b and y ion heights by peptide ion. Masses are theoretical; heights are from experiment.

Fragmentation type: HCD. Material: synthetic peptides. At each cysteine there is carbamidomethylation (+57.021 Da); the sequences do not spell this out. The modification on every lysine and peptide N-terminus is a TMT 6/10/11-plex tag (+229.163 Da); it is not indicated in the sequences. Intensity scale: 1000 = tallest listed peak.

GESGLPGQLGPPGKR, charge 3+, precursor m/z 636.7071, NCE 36
175.119	167 = y1
287.192	62 = b1
392.256	167 = y5++
416.234	146 = b2
420.766	167 = y6++
477.308	104 = y7++
503.266	62 = b3
541.338	42 = y8++
560.288	292 = b4
569.848	21 = y9++
618.375	542 = y10++
673.372	1000 = b5
674.917	42 = y11++
686.451	62 = y4
703.427	83 = y12++
746.943	167 = y13++
783.504	167 = y5
811.465	42 = y14++
827.446	146 = b7
840.525	354 = y6
867.501	167 = b14++
953.609	125 = y7
955.505	271 = b8
1068.589	83 = b9
1125.610	125 = b10
1138.689	62 = y9
1235.742	292 = y10

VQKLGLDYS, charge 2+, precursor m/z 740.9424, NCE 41
269.113	30 = y2
329.239	320 = b1
457.297	280 = b2
464.323	150 = b4++
492.834	330 = b5++
549.376	130 = b6++
606.889	1000 = b7++
688.421	40 = b8++
814.555	40 = b3
927.639	20 = b4
984.661	40 = b5
1024.588	50 = y7
1152.646	50 = y8
1212.772	10 = b7

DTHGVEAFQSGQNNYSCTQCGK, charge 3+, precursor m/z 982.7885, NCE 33
320.666	120 = b4++
345.197	170 = b1
370.200	100 = b5++
376.276	150 = y1
433.297	410 = y2
434.722	340 = b6++
446.245	60 = b2
470.240	650 = b7++
491.736	30 = y6++
543.775	170 = b8++
583.304	210 = b3
593.328	560 = y3
607.804	340 = b9++
640.325	100 = b4
651.320	120 = b10++
679.831	70 = b11++
721.386	320 = y4
739.394	260 = b5
743.860	140 = b12++
800.881	240 = b13++
822.434	400 = y5
857.903	280 = b14++
868.436	310 = b6
930.912	100 = y14++
939.473	440 = b7
982.465	1000 = y6
982.950	420 = b16++
1039.965	20 = y16++
1069.497	710 = y7
1086.542	250 = b8
1214.600	200 = b9
1232.560	200 = y8
1301.632	70 = b10
1346.603	120 = y9
1358.654	40 = b11
1460.646	80 = y10
1486.712	40 = b12

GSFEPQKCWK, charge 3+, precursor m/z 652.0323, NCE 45
287.192	320 = b1
374.224	610 = b2
376.276	580 = y1
521.292	580 = b3
540.325	40 = y4++
562.355	360 = y2
604.355	40 = y5++
616.856	50 = b7++
650.335	1000 = b4
652.881	180 = y6++
696.871	20 = b8++
717.402	20 = y7++
722.386	430 = y3
747.387	130 = b5
875.446	180 = b6
1079.644	50 = y4
1304.755	50 = y6

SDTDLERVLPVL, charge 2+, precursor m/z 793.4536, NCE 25
231.170	40 = y2
317.202	140 = b1
328.223	620 = y3
432.229	730 = b2
441.307	70 = y4
523.769	240 = b7++
533.277	70 = b3
573.304	190 = b8++
629.846	850 = b9++
648.304	1000 = b4
678.372	160 = b10++
696.477	230 = y6
727.906	730 = b11++
761.388	80 = b5
890.430	210 = b6
938.603	610 = y8
1154.678	320 = y10
1258.684	170 = b9
1269.705	80 = y11

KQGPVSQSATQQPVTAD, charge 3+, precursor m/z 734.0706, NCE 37
134.045	60 = y1
205.082	150 = y2
294.218	50 = b1++
306.130	160 = y3
386.758	110 = b3++
484.818	460 = b5++
502.251	250 = y5
528.334	250 = b6++
587.428	170 = b1
592.364	630 = b7++
635.880	1000 = b8++
671.398	990 = b9++
715.487	110 = b2
721.922	880 = b10++
785.951	750 = b11++
849.981	580 = b12++
968.629	90 = b5
1055.661	60 = b6
1183.720	70 = b7
1341.789	50 = b9

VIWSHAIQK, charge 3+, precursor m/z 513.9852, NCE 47
329.239	1000 = b1
376.276	460 = y1
413.261	100 = y5++
426.750	70 = b5++
442.323	840 = b2
504.334	390 = y2
617.418	200 = y3
628.402	450 = b3
688.456	160 = y4
715.434	480 = b4
825.514	10 = y5
852.493	10 = b5
912.546	10 = y6

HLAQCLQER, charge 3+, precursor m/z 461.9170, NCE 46
175.119	250 = y1
184.118	80 = b1++
240.660	40 = b2++
276.179	20 = b3++
304.162	50 = y2
367.229	1000 = b1
432.220	110 = y3
480.313	230 = b2
545.304	90 = y4
551.350	110 = b3
679.409	20 = b4
705.335	70 = y5
833.393	20 = y6
904.431	10 = y7

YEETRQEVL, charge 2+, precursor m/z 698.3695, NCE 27
132.102	20 = y1
231.170	70 = y2
393.234	140 = b1
454.737	260 = b5++
488.271	30 = y4
518.767	90 = b6++
522.276	160 = b2
583.288	820 = b7++
632.822	1000 = b8++
651.319	600 = b3
745.420	600 = y6
752.366	50 = b4
874.463	100 = y7
908.468	30 = b5
1003.505	70 = y8

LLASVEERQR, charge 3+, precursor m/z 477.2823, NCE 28
175.119	140 = y1
230.143	290 = y3++
294.664	1000 = y4++
303.178	50 = y2
343.254	60 = b1
408.720	20 = y6++
452.236	20 = y7++
456.338	50 = b2
459.279	10 = y3
487.754	30 = y8++
527.375	70 = b3
544.296	50 = y9++
564.335	60 = b8++
614.407	120 = b4
628.364	70 = b9++
713.476	30 = b5
842.518	100 = b6
971.561	20 = b7